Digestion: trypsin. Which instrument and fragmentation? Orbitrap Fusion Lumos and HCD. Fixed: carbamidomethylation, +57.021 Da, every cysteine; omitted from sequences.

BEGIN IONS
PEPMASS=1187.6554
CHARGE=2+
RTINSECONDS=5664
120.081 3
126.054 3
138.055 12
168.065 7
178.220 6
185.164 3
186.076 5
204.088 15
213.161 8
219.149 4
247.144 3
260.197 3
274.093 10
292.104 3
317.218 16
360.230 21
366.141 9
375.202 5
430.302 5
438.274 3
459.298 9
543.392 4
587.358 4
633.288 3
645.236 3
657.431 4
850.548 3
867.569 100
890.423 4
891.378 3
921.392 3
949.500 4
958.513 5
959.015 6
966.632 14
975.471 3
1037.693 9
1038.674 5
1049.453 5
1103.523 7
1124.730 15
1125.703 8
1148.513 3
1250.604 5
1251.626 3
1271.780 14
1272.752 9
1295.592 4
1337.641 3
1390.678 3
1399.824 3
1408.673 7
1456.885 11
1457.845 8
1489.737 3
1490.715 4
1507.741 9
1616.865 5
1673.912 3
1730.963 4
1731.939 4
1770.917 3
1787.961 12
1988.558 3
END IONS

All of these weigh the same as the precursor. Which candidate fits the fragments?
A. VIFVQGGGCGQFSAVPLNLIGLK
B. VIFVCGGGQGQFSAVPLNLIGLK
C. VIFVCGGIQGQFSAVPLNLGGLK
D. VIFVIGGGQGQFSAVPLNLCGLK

Final answer: A, VIFVQGGGCGQFSAVPLNLIGLK. The number of matched b and y ions is 23 for A, 19 for B, 6 for C and 6 for D.

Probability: 0.99
Peak identities:
867.569  y8
360.230  b3
317.218  y3
1271.780  y12
966.632  y9
1787.961  y18
459.298  b4
1507.741  b15
213.161  b2
1103.523  b11
1408.673  b14
959.015  y19 2+ M+1
375.202  int(FVQ)
430.302  y4
1250.604  b12
1616.865  y15
958.513  y19 2+
657.431  y6
587.358  b5
543.392  y5
219.149  int(FV-CO)
1490.715  b15-NH3
949.500  y19-H2O 2+
850.548  y8-NH3
1673.912  y16
438.274  int(PLNL)
247.144  int(FV)
1399.824  y13
1337.641  b13
185.164  a2
1489.737  b15-H2O
1770.917  y18-NH3
975.471  b10
120.081  immonium F
1390.678  b14-H2O
260.197  y2